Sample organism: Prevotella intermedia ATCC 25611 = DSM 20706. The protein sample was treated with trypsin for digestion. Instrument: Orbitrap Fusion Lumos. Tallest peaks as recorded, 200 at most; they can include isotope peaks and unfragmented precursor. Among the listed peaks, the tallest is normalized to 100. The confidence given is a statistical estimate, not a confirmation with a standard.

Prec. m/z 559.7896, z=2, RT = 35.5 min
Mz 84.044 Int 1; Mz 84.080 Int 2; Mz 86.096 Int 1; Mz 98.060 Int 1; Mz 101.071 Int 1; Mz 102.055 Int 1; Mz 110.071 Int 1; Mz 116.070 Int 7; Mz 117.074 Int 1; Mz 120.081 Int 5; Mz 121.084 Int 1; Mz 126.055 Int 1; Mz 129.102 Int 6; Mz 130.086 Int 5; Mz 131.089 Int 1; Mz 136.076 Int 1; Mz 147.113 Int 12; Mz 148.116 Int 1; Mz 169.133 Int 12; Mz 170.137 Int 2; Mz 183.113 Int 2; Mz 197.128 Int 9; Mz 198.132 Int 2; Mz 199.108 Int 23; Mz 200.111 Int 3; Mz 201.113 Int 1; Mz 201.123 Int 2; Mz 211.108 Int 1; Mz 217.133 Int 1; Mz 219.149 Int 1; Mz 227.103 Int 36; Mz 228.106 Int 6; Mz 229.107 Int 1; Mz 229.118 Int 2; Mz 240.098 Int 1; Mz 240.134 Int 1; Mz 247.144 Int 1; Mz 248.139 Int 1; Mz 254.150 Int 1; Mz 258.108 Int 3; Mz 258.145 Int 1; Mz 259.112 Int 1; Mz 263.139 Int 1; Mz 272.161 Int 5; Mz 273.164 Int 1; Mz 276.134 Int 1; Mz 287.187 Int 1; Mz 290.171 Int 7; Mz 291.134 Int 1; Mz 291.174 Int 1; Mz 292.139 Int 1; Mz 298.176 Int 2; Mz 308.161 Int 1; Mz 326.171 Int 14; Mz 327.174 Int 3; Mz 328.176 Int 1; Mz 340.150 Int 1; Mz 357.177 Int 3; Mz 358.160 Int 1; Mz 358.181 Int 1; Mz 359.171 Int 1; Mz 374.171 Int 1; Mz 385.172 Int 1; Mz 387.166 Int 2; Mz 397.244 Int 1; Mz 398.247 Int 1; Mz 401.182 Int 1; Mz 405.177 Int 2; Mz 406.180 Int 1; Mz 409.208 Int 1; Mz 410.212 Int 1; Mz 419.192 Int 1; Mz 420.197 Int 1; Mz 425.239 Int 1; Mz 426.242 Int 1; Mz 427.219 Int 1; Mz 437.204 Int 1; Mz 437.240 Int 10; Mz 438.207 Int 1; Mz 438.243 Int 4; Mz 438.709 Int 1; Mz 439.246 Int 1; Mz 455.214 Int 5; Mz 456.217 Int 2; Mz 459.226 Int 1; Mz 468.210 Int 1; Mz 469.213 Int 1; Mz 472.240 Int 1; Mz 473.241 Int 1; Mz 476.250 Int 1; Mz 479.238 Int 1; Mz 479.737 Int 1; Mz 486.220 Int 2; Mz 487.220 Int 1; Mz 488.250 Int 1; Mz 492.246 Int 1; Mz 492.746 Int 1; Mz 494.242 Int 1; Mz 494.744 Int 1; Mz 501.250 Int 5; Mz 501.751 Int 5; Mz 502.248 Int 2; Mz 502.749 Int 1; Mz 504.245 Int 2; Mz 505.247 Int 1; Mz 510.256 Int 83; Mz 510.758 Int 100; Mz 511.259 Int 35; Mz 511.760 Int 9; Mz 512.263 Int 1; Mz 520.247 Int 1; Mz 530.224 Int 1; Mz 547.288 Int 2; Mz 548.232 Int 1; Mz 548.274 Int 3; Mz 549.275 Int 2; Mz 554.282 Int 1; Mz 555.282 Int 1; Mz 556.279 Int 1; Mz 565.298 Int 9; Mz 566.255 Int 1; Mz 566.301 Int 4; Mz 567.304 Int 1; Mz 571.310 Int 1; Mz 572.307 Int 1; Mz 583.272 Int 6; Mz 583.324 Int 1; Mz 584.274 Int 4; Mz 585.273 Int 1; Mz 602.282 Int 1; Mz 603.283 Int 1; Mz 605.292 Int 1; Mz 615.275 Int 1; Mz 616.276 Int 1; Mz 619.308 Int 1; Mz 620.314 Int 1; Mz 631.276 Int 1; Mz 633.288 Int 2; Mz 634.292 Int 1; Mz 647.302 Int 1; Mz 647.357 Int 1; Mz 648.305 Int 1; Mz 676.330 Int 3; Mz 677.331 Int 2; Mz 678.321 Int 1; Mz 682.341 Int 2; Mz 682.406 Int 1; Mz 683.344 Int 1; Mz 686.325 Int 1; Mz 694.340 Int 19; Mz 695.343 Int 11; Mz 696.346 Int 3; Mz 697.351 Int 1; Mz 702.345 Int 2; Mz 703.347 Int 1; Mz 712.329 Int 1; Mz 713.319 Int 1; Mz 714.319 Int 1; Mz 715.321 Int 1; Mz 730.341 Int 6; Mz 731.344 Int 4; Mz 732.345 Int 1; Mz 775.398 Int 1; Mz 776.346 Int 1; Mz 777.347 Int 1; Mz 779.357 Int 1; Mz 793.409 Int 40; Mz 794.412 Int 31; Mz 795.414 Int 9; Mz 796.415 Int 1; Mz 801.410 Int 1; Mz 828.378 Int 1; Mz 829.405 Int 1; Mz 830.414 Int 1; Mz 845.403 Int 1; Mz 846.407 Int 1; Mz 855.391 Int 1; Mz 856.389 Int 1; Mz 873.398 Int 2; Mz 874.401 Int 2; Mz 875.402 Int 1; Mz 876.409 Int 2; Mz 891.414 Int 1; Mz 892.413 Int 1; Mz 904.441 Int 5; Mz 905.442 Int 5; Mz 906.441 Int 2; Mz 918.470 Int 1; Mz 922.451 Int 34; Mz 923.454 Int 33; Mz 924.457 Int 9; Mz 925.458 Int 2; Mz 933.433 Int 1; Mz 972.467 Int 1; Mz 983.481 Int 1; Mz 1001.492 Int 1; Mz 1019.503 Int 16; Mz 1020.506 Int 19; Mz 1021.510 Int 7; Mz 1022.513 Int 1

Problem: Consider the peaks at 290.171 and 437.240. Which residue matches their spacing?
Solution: The residue matching the gap of 147.069 is phenylalanine (F), residue mass 147.068.

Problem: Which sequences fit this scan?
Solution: VPEVEQFE(me)K, 0.90

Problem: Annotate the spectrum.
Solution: 84.044 immonium E-H2O, 84.080 immonium K-NH3, 101.071 immonium Q, 102.055 immonium E, 120.081 immonium F, 121.084 immonium F+i, 129.102 y1-H2O, 130.086 y1-NH3, 131.089 y1-NH3+i, 147.113 y1, 148.116 y1+i, 169.133 a2, 170.137 a2+i, 197.128 b2, 198.132 b2+i, 199.108 internal PE-CO, 200.111 internal PE-CO+i, 201.113 internal PE-CO+2i, 201.123 internal EV-CO, 211.108 internal EV-H2O, 227.103 internal PE, 228.106 internal PE+i, 229.107 internal PE+2i, 229.118 internal EV, 240.098 internal EQ-H2O, 248.139 internal QF-CO, 258.108 internal EQ, 259.112 internal EQ+i, 263.139 internal FE(me)-CO, 272.161 y2-H2O, 273.164 y2-H2O+i, 276.134 internal QF, 290.171 y2, 291.134 internal FE(me), 291.174 y2+i, 292.139 internal FE(me)+i, 298.176 a3, 308.161 b3-H2O, 326.171 b3, 327.174 b3+i, 328.176 b3+2i, 340.150 internal EVE-H2O, 357.177 internal VEQ, 358.160 internal EVE, 358.181 internal VEQ+i, 387.166 internal EQF-H2O, 397.244 a4, 398.247 a4+i, 401.182 internal QFE(me)-H2O, 405.177 internal EQF, 406.180 internal EQF+i, 419.192 internal QFE(me), 420.197 internal QFE(me)+i, 425.239 b4, 426.242 b4+i, 437.240 y3, 438.243 y3+i, 439.246 y3+2i, 455.214 internal PEVE, 456.217 internal PEVE+i, 486.220 internal EVEQ, 487.220 internal EVEQ+i, 501.250 y8-H2O^2, 501.751 y8-H2O^2+i, 502.248 y8-H2O^2+2i, 502.749 y8-H2O^2+3i, 504.245 internal VEQF, 505.247 internal VEQF+i, 510.256 y8^2, 510.758 y8^2+i, 511.259 y8^2+2i, 511.760 y8^2+3i, 547.288 y4-H2O, 548.232 internal EQFE(me), 548.274 y4-NH3, 549.275 y4-NH3+i, 554.282 b5, 565.298 y4, 566.301 y4+i, 567.304 y4+2i, 583.272 internal PEVEQ, 584.274 internal PEVEQ+i, 585.273 internal PEVEQ+2i, 676.330 y5-H2O, 677.331 y5-H2O+i, 682.341 b6, 683.344 b6+i, 694.340 y5, 695.343 y5+i, 696.346 y5+2i, 697.351 y5+3i, 730.341 internal PEVEQF, 731.344 internal PEVEQF+i, 732.345 internal PEVEQF+2i, 775.398 y6-H2O, 793.409 y6, 794.412 y6+i, 795.414 y6+2i, 796.415 y6+3i, 801.410 a7, 829.405 b7, 830.414 b7+i, 904.441 y7-H2O, 905.442 y7-H2O+i, 906.441 y7-H2O+2i, 922.451 y7, 923.454 y7+i, 924.457 y7+2i, 925.458 y7+3i, 972.467 b8, 1001.492 y8-H2O, 1019.503 y8, 1020.506 y8+i, 1021.510 y8+2i, 1022.513 y8+3i

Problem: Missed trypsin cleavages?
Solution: It has none.

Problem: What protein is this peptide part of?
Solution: BACON domain-containing protein (CTM59_04120, A0A2M8TMX7), residues 366 to 374; the same sequence is also encoded elsewhere (other genes: 12).

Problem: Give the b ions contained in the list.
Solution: b2, b3, b4, b5, b6, b7 and b8.

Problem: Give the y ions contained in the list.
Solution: y1, y2, y3, y4, y5, y6, y7 and y8.